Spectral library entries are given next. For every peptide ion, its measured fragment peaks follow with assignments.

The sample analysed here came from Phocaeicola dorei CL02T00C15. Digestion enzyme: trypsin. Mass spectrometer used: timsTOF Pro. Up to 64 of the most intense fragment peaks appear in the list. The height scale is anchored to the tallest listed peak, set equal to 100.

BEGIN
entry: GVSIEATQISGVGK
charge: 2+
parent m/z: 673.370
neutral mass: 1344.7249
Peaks
[245.1322, 9],
[286.1372, 9],
[325.1870, 5],
[329.2159, 7],
[339.2012, 9] <b4-H2O>,
[360.2292, 11] <y4>,
[387.1891, 8],
[426.2040, 5],
[440.2143, 7],
[446.2498, 6],
[447.2557, 20] <y5>,
[459.2597, 6],
[484.2381, 6],
[486.2650, 22] <b5>,
[490.2496, 6],
[491.2579, 8],
[495.2396, 7],
[496.7572, 16],
[506.7166, 7],
[508.7563, 7],
[512.2517, 7],
[520.2817, 5],
[524.7697, 7],
[534.2624, 6],
[543.3146, 5] <y6-NH3>,
[546.5094, 7],
[551.2841, 6],
[551.8065, 18] <y11²⁺>,
[557.2986, 5] <b6>,
[558.2562, 5],
[559.3058, 37],
[559.7597, 6],
[559.8050, 100],
[560.3413, 13] <y6>,
[570.7806, 7],
[571.2862, 23],
[581.3102, 7],
[586.8228, 10] <y12-NH3²⁺>,
[587.3019, 8],
[595.3293, 7] <y12²⁺>,
[595.8264, 8] <y12²⁺ iso1>,
[607.7989, 6],
[612.3101, 14],
[628.3682, 6],
[641.2709, 6],
[656.2962, 8],
[657.3539, 10],
[664.3623, 8] <precursor-H2O²⁺>,
[664.3670, 9],
[664.8513, 16] <precursor-NH3²⁺>,
[665.8257, 10],
[666.2801, 7],
[688.3954, 14] <y7>,
[723.3886, 6],
[725.3939, 10],
[762.3483, 8],
[789.4468, 40] <y8>,
[808.4340, 7],
[808.9347, 14],
[842.4832, 5] <y9-H2O>,
[847.4260, 5],
[854.4128, 8],
[860.4865, 43] <y9>,
[989.5271, 35] <y10>
END
Posterior probability: 99%

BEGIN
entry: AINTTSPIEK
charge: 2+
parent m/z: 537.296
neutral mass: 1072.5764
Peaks
[234.1669, 4],
[248.6244, 4],
[258.1452, 4] <y2-H2O>,
[268.1296, 4],
[276.1553, 7] <y2>,
[280.1641, 6] <int(SPI-H2O)>,
[298.1769, 6] <int(SPI)>,
[299.1694, 8] <b3>,
[300.1378, 5],
[312.1758, 4],
[319.1464, 4],
[340.1852, 12] <int(PIE)>,
[347.6424, 5],
[351.1912, 4],
[357.1958, 5],
[358.1800, 6],
[368.1556, 8],
[375.8425, 4],
[386.1426, 4],
[386.1656, 8],
[393.7122, 5],
[398.1919, 5],
[400.2174, 4] <b4>,
[407.2016, 4],
[413.2256, 8],
[420.2288, 4],
[422.6913, 6],
[427.2236, 10],
[436.2276, 10] <y8-H2O²⁺>,
[436.7228, 12] <y8-NH3²⁺>,
[437.2169, 7],
[443.0930, 4],
[454.2273, 5],
[462.2489, 7],
[468.2611, 4],
[468.2834, 7] <y4-H2O>,
[469.6727, 4],
[477.2474, 4],
[483.2242, 6],
[483.7612, 5],
[484.2432, 6] <b5-NH3>,
[486.2899, 52] <y4>,
[493.2729, 5],
[498.2691, 7],
[517.5845, 4],
[528.2585, 9],
[528.2980, 9],
[552.2806, 9],
[573.3252, 46] <y5>,
[593.2734, 4],
[614.3102, 5],
[631.3350, 6],
[656.3618, 7] <y6-H2O>,
[668.6547, 4],
[674.3284, 5],
[674.3687, 60] <y6>,
[682.3312, 4],
[739.3952, 4],
[757.4103, 14] <y7-H2O>,
[775.4180, 68] <y7>,
[871.4481, 23] <y8-H2O>,
[872.4337, 37] <y8-NH3>,
[889.4629, 100] <y8>,
[900.4415, 5]
END
Posterior probability: 99%

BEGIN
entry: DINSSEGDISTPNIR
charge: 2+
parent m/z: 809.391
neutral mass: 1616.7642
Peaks
[300.1548, 27],
[343.1601, 9] <b3>,
[430.1938, 26] <b4>,
[460.2561, 9],
[470.2253, 15],
[488.2538, 24],
[495.2283, 8],
[499.2146, 25] <b5-H2O>,
[499.2990, 74] <y4>,
[517.2186, 10] <b5>,
[521.2703, 15],
[521.7532, 8],
[541.2423, 9],
[567.2776, 47],
[568.2574, 10],
[568.2723, 11],
[570.7816, 82],
[591.2026, 8],
[600.3509, 46] <y5>,
[601.3441, 10],
[618.3237, 18],
[628.2548, 22] <b6-H2O>,
[630.2952, 13],
[633.3096, 13],
[646.2675, 9] <b6>,
[658.7816, 9],
[661.8265, 18],
[672.8270, 36],
[687.3264, 12],
[687.3781, 100] <y6>,
[695.3362, 22] <y13²⁺>,
[695.8314, 25] <y13²⁺ iso1>,
[697.3271, 9],
[701.3427, 10],
[703.2868, 20] <b7>,
[709.3084, 9],
[709.3314, 17],
[709.3495, 9],
[726.3503, 9],
[744.4157, 8],
[762.3094, 10],
[762.3566, 11],
[782.3741, 10],
[783.3611, 10],
[788.3917, 32],
[791.3748, 13],
[800.3911, 17] <precursor-H2O²⁺>,
[800.4646, 13] <y7>,
[800.8767, 33] <precursor-NH3²⁺>,
[802.3981, 21],
[811.8596, 16],
[818.3129, 21] <b8>,
[834.4019, 16],
[857.4031, 34],
[885.4418, 9],
[915.4896, 13] <y8>,
[931.4012, 25] <b9>,
[972.5073, 49] <y9>,
[973.4982, 10],
[1055.5211, 13],
[1101.5562, 18] <y10>,
[1102.5403, 10],
[1152.5559, 10],
[1188.5748, 11] <y11>
END
Posterior probability: 99%